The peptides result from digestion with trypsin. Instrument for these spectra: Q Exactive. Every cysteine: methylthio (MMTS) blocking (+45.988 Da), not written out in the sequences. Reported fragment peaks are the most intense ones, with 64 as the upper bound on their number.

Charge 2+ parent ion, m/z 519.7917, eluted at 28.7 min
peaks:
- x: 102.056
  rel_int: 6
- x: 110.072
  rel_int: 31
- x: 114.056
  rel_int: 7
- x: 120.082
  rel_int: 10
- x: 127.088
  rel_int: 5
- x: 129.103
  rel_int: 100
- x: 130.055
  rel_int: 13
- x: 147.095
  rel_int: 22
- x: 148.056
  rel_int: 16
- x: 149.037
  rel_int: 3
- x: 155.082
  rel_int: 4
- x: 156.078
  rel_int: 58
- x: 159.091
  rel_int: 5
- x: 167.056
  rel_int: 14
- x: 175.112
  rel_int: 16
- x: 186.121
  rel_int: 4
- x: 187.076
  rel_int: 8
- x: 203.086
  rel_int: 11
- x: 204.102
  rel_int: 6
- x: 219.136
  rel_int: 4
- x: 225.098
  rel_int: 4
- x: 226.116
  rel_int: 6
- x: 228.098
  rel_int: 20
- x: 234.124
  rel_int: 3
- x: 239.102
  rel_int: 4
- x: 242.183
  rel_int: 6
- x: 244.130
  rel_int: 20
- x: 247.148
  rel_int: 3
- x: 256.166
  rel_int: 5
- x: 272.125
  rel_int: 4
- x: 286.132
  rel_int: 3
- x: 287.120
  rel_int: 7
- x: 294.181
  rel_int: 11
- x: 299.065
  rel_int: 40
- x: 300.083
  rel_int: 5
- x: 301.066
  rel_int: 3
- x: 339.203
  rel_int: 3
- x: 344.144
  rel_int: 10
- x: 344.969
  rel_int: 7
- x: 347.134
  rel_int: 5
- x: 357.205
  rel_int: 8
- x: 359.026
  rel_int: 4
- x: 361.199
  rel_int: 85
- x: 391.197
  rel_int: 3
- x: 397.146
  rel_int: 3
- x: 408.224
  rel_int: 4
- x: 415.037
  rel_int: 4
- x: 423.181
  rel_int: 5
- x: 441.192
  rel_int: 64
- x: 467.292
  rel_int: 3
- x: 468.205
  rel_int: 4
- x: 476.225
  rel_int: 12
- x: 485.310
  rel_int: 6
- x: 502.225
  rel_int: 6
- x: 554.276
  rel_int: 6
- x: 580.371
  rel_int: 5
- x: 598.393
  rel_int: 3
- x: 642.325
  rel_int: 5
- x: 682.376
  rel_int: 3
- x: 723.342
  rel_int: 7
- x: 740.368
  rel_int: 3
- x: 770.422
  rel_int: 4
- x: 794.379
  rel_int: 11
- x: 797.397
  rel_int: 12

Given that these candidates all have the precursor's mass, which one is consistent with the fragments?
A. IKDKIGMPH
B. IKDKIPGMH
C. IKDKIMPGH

B; IKDKIPGMH. The number of matched b and y ions is 8 for A, 10 for B and 8 for C.

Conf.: 99%
Fragment matches: 441.19 = y4 | 156.08 = y1 | 110.07 = immonium H | 797.40 = y7 | 344.14 = y3 | 287.12 = y2 | 242.18 = b2 | 554.28 = y5 | 485.31 = b4 | 423.18 = y4-H2O | 580.37 = b5-H2O | 598.39 = b5 | 339.20 = b3-H2O | 467.29 = b4-H2O | 682.38 = y6